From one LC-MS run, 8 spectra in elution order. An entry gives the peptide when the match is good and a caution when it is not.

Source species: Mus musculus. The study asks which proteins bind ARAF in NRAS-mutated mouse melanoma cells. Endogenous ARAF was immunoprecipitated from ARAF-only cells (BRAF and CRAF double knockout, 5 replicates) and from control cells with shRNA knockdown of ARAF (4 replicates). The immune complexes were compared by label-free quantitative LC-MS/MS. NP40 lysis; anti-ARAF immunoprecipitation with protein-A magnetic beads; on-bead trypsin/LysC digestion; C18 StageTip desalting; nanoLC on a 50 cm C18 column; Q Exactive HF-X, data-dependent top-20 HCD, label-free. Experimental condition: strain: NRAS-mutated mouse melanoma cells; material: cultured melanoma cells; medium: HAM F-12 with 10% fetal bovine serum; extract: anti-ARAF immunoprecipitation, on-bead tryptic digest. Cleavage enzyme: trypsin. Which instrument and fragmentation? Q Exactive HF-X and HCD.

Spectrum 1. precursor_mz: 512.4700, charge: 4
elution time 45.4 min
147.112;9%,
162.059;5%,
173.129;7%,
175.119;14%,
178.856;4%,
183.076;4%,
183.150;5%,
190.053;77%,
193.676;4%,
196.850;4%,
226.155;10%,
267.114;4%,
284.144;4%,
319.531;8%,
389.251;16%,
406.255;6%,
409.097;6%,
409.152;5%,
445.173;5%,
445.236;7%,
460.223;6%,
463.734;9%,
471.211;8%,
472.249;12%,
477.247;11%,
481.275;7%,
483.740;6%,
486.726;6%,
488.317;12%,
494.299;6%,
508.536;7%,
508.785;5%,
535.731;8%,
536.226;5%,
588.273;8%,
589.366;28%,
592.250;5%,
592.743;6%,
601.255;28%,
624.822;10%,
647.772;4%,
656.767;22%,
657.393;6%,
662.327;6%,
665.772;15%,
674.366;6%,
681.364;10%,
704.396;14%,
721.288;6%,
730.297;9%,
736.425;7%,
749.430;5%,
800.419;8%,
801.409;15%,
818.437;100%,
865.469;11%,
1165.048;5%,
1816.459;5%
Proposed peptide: KPM[Oxidation]SQEEMEFIQRGGPE plus a calcium ion in place of two protons (+37.947 Da), site not determined, tentative, 40%
Identified fragments:
471.211,y8^2
535.731,y9^2
601.255,y10^2
665.772,y11^2
730.297,y12^2
226.155,b2
460.223,b4
588.273,b5
592.250,y10-18^2
592.743,y10-17^2
656.767,y11-18^2
721.288,y12-18^2

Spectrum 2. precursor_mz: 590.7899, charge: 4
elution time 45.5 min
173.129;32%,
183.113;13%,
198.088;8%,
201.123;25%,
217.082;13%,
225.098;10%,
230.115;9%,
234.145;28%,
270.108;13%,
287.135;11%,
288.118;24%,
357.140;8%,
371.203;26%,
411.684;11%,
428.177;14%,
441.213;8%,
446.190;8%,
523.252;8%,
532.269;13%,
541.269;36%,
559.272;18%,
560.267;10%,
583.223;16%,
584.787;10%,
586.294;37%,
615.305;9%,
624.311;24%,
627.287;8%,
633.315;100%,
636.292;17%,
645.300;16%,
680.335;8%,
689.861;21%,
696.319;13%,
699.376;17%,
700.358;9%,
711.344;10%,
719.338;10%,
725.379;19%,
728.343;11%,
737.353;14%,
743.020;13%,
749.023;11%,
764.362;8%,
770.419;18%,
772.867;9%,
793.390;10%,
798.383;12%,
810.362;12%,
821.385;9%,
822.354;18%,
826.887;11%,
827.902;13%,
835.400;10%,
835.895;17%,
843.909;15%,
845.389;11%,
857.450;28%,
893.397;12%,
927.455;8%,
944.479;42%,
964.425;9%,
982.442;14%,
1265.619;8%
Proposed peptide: LSASEALGSAALPSHSSAISQHSK, carrying an aluminium ion in place of three protons (+23.958 Da) at an undetermined site, good, 90%
Protein: Alpha-ketoglutarate dehydrogenase component 4 (Kgd4, Q9CQX8) | Protein positions: 33-56
Identified fragments:
234.145,y2
371.203,y3
586.294,y5
699.376,y6
770.419,y7
857.450,y8
944.479,y9
541.269,y10^2
584.787,y11^2
1265.619,y12
633.315,y12^2
689.861,y13^2
725.379,y14^2
201.123,b2
583.223,b6
696.319,b7
982.442,b11
927.455,y9-17
532.269,y10-18^2
624.311,y12-18^2
183.113,b2-18
822.354,b9-18
893.397,b10-18
964.425,b11-18
173.129,a2
225.098,internal SH
230.115,internal SAA
287.135,internal GSAA

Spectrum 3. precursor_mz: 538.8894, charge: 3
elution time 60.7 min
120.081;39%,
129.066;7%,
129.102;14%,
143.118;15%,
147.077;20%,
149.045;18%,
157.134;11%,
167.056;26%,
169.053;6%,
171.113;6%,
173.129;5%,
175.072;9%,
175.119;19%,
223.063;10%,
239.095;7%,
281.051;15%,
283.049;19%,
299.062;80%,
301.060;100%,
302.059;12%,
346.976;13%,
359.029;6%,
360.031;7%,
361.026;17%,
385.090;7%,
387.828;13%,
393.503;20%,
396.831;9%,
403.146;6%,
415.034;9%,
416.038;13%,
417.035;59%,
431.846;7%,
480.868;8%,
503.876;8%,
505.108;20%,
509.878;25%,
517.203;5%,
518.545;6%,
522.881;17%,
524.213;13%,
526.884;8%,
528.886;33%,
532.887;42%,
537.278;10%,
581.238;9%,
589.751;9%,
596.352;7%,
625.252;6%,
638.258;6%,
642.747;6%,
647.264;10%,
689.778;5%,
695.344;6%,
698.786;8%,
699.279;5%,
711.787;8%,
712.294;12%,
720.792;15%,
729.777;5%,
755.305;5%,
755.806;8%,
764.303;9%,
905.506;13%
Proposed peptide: SSFDQMVSGTSFQR, carrying a calcium ion in place of two protons (+37.947 Da) at an undetermined site, tentative, 40%
Identified fragments:
175.119,y1
537.278,y4
695.344,y6
647.264,y11^2
431.846,y11^3
720.792,y12^2
480.868,y12^3
764.303,y13^2
509.878,y13^3
175.072,b2
638.258,y11-18^2
711.787,y12-18^2
712.294,y12-17^2
755.305,y13-18^2
755.806,y13-17^2
147.077,a2
532.887,p-18^3
120.081,immonium F

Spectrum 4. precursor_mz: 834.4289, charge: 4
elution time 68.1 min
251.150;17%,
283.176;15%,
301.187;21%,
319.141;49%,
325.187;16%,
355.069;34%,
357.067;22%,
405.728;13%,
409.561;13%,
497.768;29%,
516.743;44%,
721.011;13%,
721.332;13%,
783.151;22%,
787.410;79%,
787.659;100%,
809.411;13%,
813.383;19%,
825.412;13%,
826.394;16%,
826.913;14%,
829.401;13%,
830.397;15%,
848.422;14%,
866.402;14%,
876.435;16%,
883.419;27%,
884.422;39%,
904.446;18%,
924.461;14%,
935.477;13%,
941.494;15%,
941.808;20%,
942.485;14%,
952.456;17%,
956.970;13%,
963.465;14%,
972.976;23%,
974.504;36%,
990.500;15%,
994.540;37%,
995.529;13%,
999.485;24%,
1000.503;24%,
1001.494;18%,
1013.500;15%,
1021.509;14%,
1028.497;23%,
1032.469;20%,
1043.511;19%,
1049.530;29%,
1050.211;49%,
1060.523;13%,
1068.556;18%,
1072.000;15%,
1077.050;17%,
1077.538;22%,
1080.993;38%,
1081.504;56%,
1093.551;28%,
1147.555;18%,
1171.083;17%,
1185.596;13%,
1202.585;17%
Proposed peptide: TSPQVLGHILKPGTTESGALSLDPSHIGDLQK, carrying a calcium ion in place of two protons (+37.947 Da) at an undetermined site, speculative, 30%
Identified fragments:
405.728,y7^2
994.540,y9
497.768,y9^2
1032.469,y20^2
1080.993,y21^2
721.011,y21^3
941.494,y27^3
974.504,y28^3
1049.530,y30^3
787.410,y30^4
956.970,b19^2
1013.500,b20^2
1171.083,b23^2
1072.000,y21-18^2
884.422,b17-17^2
283.176,internal KPG
325.187,internal PQV
787.659,y30^4 isotope
1081.504,y21^2 isotope

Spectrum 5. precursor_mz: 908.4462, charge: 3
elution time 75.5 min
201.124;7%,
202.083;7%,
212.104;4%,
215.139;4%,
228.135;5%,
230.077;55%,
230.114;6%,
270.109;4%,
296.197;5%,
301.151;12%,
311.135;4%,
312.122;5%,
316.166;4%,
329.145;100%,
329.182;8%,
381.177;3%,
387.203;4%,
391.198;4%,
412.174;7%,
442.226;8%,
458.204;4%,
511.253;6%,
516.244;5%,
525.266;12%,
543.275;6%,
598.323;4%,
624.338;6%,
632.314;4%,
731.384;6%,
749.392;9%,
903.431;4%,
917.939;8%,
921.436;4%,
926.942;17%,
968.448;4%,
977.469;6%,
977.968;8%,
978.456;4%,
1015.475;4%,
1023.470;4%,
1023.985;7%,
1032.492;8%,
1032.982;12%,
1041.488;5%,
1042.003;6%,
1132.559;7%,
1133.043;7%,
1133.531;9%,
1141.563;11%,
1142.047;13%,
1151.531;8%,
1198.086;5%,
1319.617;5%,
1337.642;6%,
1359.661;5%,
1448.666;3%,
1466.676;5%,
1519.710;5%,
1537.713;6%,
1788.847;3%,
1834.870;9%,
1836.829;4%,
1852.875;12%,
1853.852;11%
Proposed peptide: NDVITVQTPAFAESVTEGDVRW[Dioxidation]EK, good, 85%
Calculated monoisotopic mass: 2722.3086 Da | Protein: Dihydrolipoyllysine-residue succinyltransferase component of 2-oxoglutarate dehydrogenase complex, mitochondrial (Dlst, Q9D2G2) | Protein positions: 69-92
Identified fragments:
749.392,y5
921.436,y7
1151.531,y9
1337.642,y11
1466.676,y12
1537.713,y13
1852.875,y16
926.942,y16^2
977.469,y17^2
1041.488,y18^2
1141.563,y20^2
1198.086,y21^2
230.077,b2
329.145,b3
442.226,b4
543.275,b5
632.314,y4-18
731.384,y5-18
903.431,y7-18
1032.492,y8-18
1133.531,y9-18
1319.617,y11-18
1448.666,y12-18
1519.710,y13-18
1834.870,y16-18
917.939,y16-18^2
968.448,y17-18^2
1032.982,y18-17^2
1132.559,y20-18^2
1133.043,y20-17^2
311.135,b3-18
312.122,b3-17
525.266,b5-18
624.338,b6-18
202.083,a2
301.151,a3
201.124,internal TV
212.104,internal QT-18
215.139,internal IT
228.135,internal VQ
230.114,internal QT
316.166,internal PAF
329.182,internal TVQ
387.203,internal PAFA
516.244,internal PAFAE
977.968,y17^2 isotope

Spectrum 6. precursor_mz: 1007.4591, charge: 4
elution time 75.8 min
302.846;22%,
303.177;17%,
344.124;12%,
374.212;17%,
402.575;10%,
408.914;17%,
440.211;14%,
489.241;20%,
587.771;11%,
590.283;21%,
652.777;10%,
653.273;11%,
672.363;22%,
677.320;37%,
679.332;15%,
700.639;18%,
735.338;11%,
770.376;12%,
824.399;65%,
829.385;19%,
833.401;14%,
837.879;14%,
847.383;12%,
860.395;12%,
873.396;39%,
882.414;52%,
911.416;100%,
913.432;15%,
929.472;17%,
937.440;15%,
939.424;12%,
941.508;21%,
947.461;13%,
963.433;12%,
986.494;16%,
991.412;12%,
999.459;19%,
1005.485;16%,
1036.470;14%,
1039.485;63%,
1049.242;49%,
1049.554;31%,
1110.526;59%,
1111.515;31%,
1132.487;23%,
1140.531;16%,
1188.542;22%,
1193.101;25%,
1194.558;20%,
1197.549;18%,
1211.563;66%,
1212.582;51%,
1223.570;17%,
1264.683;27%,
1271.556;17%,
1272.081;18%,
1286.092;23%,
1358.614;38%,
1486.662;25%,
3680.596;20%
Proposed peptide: IRSTST[Phospho]PNVHMVSTTAPMDSSLM[Oxidation]QFTAQSFSTDAAGR, speculative, 30%; IRSTS[Phospho]TPNVHMVSTTAPMDSSLM[Oxidation]QFTAQSFSTDAAGR, speculative, 20%; IRS[Phospho]TSTPNVHMVSTTAPMDSSLM[Oxidation]QFTAQSFSTDAAGR, speculative, 20%; IRST[Phospho]STPNVHMVSTTAPMDSSLM[Oxidation]QFTAQSFSTDAAGR, speculative, 5%
Localization is not certain.
Identified fragments, assuming the first:
303.177,y3
374.212,y4
489.241,y5
590.283,y6
677.320,y7
824.399,y8
911.416,y9
1039.485,y10
1110.526,y11
1211.563,y12
1358.614,y13
1132.487,y21^2
1036.470,b9
882.414,b16^2
1197.549,b22^2
939.424,b25^3
1194.558,y12-17
735.338,y14-17^2
837.879,b15-18^2
873.396,b16-18^2
947.461,b18-98^2
1188.542,b22-18^2
1286.092,b24-98^2
344.124,internal PMD

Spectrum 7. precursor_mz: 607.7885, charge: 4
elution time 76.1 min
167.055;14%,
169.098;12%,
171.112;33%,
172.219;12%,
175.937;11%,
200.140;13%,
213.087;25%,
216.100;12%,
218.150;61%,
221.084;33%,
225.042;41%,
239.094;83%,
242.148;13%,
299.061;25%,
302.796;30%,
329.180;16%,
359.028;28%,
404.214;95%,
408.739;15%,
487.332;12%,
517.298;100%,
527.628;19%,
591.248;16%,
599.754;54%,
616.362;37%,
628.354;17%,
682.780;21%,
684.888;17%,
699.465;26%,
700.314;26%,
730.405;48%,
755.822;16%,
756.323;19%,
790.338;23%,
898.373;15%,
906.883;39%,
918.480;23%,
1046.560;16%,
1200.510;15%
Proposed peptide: NGFIQS[Phospho]LKDDPSQSTNVLGEAK, tentative, 55%; NGFIQSLKDDPS[Phospho]QSTNVLGEAK, speculative, 25%
Localization is not certain.
Identified fragments, assuming the first:
218.150,y2
404.214,y4
517.298,y5
616.362,y6
730.405,y7
918.480,y9
1046.560,y10
599.754,b10^2
755.822,b13^2
906.883,b16^2
200.140,y2-18
329.180,y3-18
591.248,b10-17^2
682.780,b12-18^2
790.338,b14-18^2
898.373,b16-17^2
171.112,internal LG
213.087,internal DP
242.148,internal IQ
756.323,b13^2 isotope

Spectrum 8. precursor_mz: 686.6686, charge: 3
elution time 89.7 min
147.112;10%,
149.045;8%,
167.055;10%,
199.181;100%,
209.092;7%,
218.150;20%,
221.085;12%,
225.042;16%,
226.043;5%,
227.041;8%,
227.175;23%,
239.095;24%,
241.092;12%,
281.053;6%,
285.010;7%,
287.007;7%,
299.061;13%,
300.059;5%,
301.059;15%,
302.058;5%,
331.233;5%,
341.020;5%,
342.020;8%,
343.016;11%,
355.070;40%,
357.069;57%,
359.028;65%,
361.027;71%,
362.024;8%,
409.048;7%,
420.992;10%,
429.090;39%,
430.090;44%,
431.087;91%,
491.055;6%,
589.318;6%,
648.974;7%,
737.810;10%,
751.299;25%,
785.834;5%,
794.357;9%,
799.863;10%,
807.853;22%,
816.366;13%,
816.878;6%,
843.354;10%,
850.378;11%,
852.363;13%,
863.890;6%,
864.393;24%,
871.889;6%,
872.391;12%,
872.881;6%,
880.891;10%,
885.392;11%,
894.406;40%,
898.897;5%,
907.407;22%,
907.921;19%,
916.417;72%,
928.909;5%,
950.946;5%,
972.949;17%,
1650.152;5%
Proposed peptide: LIAEGTVTLQEFEEEIAK plus a calcium ion in place of two protons (+37.947 Da), site not determined, tentative, 40%
Identified fragments:
147.112,y1
218.150,y2
331.233,y3
589.318,y5
816.366,y14^2
880.891,y15^2
916.417,y16^2
972.949,y17^2
648.974,y17^3
227.175,b2
807.853,y14-17^2
871.889,y15-18^2
872.391,y15-17^2
907.407,y16-18^2
199.181,a2